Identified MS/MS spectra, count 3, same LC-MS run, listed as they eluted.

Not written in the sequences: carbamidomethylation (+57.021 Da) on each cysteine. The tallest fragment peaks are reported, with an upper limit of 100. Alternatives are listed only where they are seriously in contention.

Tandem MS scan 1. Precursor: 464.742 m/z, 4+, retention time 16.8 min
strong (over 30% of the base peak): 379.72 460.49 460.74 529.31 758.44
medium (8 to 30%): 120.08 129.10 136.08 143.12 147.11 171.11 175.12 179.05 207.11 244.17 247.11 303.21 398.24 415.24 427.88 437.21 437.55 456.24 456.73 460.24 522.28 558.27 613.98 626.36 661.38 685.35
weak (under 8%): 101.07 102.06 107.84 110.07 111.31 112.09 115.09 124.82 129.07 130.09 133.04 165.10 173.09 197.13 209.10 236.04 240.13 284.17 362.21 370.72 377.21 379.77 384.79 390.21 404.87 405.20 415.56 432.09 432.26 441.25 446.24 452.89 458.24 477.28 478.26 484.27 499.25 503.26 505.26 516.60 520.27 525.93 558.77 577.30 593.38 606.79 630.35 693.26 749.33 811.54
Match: QYNEEGRKAGPPPEKR
Estimated confidence: 0.99
Residues whose order the peaks leave open: Q1-Y2, G6-G10
Fragment annotation: 460.49 = precursor-NH3++++; 529.31 = y4; 460.74 = precursor-NH3++++ M+1; 136.08 = Imm-Y; 303.21 = y2; 522.28 = y14+++; 175.12 = y1; 626.36 = y5; 460.24 = precursor-H2O++++; 558.27 = b10-H2O++; 661.38 = y12++; 398.24 = y11+++; 101.07 = a1; 606.79 = b11-H2O++; 102.06 = Imm-E; 441.25 = y12+++; 112.09 = Imm-R-NH3; 362.21 = y6++; 432.26 = y3; 484.27 = y13+++; 558.77 = b10-NH3++

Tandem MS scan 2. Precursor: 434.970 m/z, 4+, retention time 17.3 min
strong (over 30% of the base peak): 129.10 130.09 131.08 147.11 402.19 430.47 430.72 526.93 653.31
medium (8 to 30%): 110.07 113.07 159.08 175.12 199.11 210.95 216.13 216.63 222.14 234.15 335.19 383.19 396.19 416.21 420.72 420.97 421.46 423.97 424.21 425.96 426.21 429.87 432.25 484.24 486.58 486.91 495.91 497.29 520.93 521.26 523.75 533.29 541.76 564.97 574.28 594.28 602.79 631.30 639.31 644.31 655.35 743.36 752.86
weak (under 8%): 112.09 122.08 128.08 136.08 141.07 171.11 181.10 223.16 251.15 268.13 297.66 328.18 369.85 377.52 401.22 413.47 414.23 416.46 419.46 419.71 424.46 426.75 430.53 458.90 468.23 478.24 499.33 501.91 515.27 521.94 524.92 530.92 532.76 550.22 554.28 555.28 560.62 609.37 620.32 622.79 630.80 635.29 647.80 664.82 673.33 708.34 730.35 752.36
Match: GTKRPDDRYDTPTSK
Estimated confidence: 0.99
Residues whose order the peaks leave open: K3-R4, P5-D6, D7-D10
Fragment annotation: 129.10 = y1-H2O; 526.93 = y13+++; 430.72 = precursor-NH3++++; 402.19 = b10+++; 430.47 = precursor-H2O++++; 653.31 = b11++; 130.09 = y1-NH3; 147.11 = y1; 131.08 = a2; 541.76 = y9++; 644.31 = b11-H2O++; 602.79 = b10++; 234.15 = y2; 743.36 = b13-H2O++; 631.30 = y6-NH3; 420.72 = y14++++; 159.08 = b2; 533.29 = y5; 420.97 = y14++++ M+1; 497.29 = KRPD internal; 432.25 = y4; 216.63 = y4++; 199.11 = TP internal; 216.13 = y2-H2O; 335.19 = y3; 752.86 = b13++ M+1; 594.28 = b10-NH3++; 222.14 = b4++; 655.35 = b6; 136.08 = Imm-Y; 560.62 = y14+++; 752.36 = b13++; 647.80 = y11++; 328.18 = b6++; 530.92 = b14+++; 181.10 = TP-H2O internal; 141.07 = b2-H2O; 468.23 = b12+++; 414.23 = y4-H2O; 171.11 = TP-CO internal; 501.91 = b13+++; 550.22 = DDRY internal; 532.76 = y9-H2O++; 112.09 = Imm-R-NH3

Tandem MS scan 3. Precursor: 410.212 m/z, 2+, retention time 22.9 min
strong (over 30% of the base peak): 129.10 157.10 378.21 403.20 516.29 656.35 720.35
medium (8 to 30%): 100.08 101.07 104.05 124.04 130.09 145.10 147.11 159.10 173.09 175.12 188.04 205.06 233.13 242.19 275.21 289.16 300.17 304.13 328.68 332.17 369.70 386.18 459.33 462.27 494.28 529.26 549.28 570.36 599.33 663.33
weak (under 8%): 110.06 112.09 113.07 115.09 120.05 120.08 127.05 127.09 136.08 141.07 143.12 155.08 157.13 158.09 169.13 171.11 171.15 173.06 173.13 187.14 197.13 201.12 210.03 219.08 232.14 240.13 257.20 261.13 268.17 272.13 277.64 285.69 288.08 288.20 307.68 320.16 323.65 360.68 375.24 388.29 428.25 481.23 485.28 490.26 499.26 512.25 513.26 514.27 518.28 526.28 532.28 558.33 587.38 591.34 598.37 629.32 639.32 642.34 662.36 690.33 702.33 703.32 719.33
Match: VGM(+15.99)LNGGR
Estimated confidence: 0.99
Residues whose order the peaks leave open: none
Fragment annotation: 129.10 = a2; 516.29 = y5; 403.20 = y4; 720.35 = y7; 656.35 = y7-CH4SO; 157.10 = b2; 378.21 = precursor-CH4SO++; 289.16 = y3; 304.13 = b3; 328.68 = y7-CH4SO++; 300.17 = y6-CH4SO++; 175.12 = y1; 663.33 = y6; 332.17 = y6++; 599.33 = y6-CH4SO; 205.06 = GM(+15.99) internal; 233.13 = M(+15.99)L-CO internal; 386.18 = y4-NH3; 104.05 = Imm-M; 240.13 = b3-CH4SO; 158.09 = y1-NH3; 360.68 = y7++; 232.14 = y2; 499.26 = y5-NH3; 703.32 = y7-NH3; 112.09 = Imm-R-NH3; 323.65 = y6-NH3++; 272.13 = y3-NH3; 261.13 = M(+15.99)L internal

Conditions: The sample comes from Homo sapiens. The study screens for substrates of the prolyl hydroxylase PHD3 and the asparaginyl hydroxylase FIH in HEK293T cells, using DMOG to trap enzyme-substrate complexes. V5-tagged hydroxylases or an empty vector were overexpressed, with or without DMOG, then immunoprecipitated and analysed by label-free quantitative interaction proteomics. Experimental condition: strain: HEK293T; medium: DMEM with 10% fetal calf serum and 2 mM glutamine; method: Q Exactive, HCD, label-free. Protease: trypsin. Fragmentation method: HCD.